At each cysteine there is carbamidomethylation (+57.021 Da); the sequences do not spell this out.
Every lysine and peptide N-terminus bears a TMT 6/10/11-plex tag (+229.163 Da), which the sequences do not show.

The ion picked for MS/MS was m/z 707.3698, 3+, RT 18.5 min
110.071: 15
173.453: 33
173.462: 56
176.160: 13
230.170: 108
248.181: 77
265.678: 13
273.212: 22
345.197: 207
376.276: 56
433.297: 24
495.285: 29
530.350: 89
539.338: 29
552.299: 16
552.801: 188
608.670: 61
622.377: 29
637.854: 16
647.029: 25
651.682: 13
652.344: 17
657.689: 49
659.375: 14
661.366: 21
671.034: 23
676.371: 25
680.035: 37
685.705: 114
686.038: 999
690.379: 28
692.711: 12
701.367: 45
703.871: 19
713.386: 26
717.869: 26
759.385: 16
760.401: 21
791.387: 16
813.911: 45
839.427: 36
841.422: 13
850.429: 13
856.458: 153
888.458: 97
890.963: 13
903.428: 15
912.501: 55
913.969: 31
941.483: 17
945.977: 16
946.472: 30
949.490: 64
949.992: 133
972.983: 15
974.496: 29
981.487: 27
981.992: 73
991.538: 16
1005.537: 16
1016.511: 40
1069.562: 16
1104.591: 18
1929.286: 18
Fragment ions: 230.170 intact tag, 345.197 b1, 376.276 y1, 495.285 b5++, 539.338 y2, 552.801 b6++, 622.377 y3-CH4SO, 637.854 b8++, 686.038 prec-CH4SO+++, 701.367 prec-H2O+++, 717.869 b9++, 791.387 b10++, 839.427 y5-CH4SO, 856.458 y11-CH4SO++, 888.458 y11++, 903.428 y5, 1016.511 y6, 1104.591 b6
Peptide candidates:
  N[Deamidated]GKTEDLGCM[Oxidation]YK, very strong, 99%
Modifications: deamidation on N1 and oxidation on M10
Molecular formula: C82[13C]12H153N18[15N]3O29S2
Calculated monoisotopic mass: 2119.0898 Da
Mass error: -1.1 ppm
Explained intensity: 58%
Bond coverage: 8 of 11
Protein: Cullin-3 (CUL3, Q13618)
Residues: 290-301
Neutral mass: 2119.088 Da
Residues the ladder does not order: G2-E5

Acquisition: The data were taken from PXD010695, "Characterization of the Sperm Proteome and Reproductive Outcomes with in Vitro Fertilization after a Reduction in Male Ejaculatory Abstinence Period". Sample origin: Homo sapiens. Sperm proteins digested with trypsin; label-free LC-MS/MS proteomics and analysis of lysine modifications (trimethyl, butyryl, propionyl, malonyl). Peptides were generated by digestion with trypsin. The instrument in this experiment was Orbitrap Fusion; ions were fragmented by HCD.